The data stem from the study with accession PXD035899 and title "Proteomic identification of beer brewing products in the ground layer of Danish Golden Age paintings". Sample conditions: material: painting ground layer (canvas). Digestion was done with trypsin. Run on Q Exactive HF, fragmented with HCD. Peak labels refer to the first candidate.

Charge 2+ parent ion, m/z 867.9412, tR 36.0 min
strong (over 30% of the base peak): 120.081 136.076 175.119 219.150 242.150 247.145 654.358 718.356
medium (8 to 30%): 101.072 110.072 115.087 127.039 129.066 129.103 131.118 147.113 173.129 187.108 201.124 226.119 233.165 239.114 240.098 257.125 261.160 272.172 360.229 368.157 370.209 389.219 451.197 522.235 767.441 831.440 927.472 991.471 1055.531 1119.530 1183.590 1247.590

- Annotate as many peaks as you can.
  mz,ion
175.119,y1
451.197,y3
522.235,y4
718.356,y6
831.440,y7
991.471,y8
1119.530,y9
1247.590,y10
247.145,b2
360.229,b3
654.358,y6-CH4SO
767.441,y7-CH4SO
927.472,y8-CH4SO
1055.531,y9-CH4SO
1183.590,y10-CH4SO
219.150,a2
233.165,int. FL-CO
242.150,int. LQ
257.125,int. QQ
261.160,int. FL
370.209,int. LQQ
389.219,int. FLQ
101.072,imm(Q)
120.081,imm(F)

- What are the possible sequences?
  {"VFLQQQC[Carbamidomethyl]IPVAM[Oxidation]Q[Deamidated]R": 0.99}

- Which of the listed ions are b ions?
  b2 and b3.

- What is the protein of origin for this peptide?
  Glutenin, low molecular weight subunit (P10385, Triticum aestivum), residues 199 to 212 (shared; other genes: 29).

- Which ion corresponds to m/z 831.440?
  Peak m/z 831.440 -> y7: the last 7 residues (IPVAMQR), charge 1+.

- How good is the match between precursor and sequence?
  m/z (calc) = 867.9369; error = +4.9 ppm.